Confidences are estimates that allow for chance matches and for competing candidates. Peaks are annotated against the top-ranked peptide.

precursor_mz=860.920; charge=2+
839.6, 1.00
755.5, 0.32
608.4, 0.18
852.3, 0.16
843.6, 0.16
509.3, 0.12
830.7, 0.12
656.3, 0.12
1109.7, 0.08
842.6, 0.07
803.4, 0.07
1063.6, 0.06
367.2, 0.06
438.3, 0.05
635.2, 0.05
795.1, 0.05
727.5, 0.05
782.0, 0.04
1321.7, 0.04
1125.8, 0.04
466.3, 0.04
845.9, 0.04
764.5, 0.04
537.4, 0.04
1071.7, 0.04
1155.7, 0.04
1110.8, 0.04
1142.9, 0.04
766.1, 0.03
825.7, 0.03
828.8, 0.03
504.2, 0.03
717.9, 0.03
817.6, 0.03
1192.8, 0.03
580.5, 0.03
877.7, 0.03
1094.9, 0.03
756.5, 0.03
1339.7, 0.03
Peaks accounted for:
- 504.2: y4
- 635.2: y5
- 764.5: y6
- 877.7: y7
- 1063.6: y8
- 1192.8: y9
- 1321.7: y10
- 717.9: y11^2+
- 782.0: y12^2+
- 852.3: precursor-H2O^2+
Candidates, best first: {"[+43.0058]-DKLEEWIEMSNRK": 0.35, "DK[+43.0058]LEEWIEMSNRK": 0.05, "anything else": 0.60}
Positional isomers that this scan does not fully resolve.

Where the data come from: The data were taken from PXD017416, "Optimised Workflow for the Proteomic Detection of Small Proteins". Sample organism: Bacillus subtilis subsp. subtilis str. 168. Experimental condition: strain: 168 trp+; material: cells; extract: Lys-C digest; method: LTQ Orbitrap Elite, CID. Fragmentation: CID. Fragment masses are of low resolution, good to about 0.5 m/z.